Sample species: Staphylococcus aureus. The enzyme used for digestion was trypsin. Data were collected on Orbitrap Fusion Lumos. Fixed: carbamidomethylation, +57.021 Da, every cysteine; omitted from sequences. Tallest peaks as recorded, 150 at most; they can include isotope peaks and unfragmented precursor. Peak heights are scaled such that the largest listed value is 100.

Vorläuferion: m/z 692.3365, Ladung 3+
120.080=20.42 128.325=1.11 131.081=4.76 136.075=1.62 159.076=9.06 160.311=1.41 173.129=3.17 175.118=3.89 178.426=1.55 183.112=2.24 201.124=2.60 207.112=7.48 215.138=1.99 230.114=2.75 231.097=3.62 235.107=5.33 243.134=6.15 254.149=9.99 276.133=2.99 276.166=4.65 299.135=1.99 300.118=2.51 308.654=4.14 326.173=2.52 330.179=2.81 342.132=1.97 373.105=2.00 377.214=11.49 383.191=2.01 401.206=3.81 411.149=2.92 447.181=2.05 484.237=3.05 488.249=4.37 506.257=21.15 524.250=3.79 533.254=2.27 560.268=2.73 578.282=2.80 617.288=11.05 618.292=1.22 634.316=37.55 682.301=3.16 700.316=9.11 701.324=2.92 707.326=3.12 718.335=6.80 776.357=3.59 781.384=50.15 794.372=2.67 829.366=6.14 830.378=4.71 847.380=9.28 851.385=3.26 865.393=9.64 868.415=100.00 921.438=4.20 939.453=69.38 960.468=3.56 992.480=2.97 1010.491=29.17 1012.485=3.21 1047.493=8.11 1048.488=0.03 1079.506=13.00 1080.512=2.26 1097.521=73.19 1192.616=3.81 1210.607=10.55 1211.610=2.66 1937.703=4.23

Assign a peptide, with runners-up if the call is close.
1) ASLETESFLSAASFQETTR, 0.99

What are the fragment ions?
y1 (175.118), y2 (276.166), y3 (377.214), y4 (506.257), y5 (634.316), y6 (781.384), y7 (868.415), y8 (939.453), y9 (1010.491), y10 (1097.521), y11 (1210.607), b2 (159.076), b4 (401.206), b8 (865.393), y4-H2O (488.249), y5-NH3 (617.288), y5-H2O^2 (308.654), y7-NH3 (851.385), y8-H2O (921.438), y9-H2O (992.480), y10-H2O (1079.506), b3-H2O (254.149), b4-H2O (383.191), b5-H2O (484.237), b7-H2O (700.316), b8-H2O (847.380), b9-H2O (960.468), b10-H2O (1047.493), a2 (131.081), int. SL-CO (173.129), int. SL-H2O (183.112), int. SL (201.124), int. SF-CO (207.112), int. LE-CO (215.138), int. SAA (230.114), int. ET (231.097), int. SF (235.107), int. LE (243.134), int. FQ (276.133), imm. F (120.080), y5-NH3+i (618.292), b7-H2O+i (701.324), b10-H2O+i (1048.488), y10-H2O+i (1080.512), y11+i (1211.610)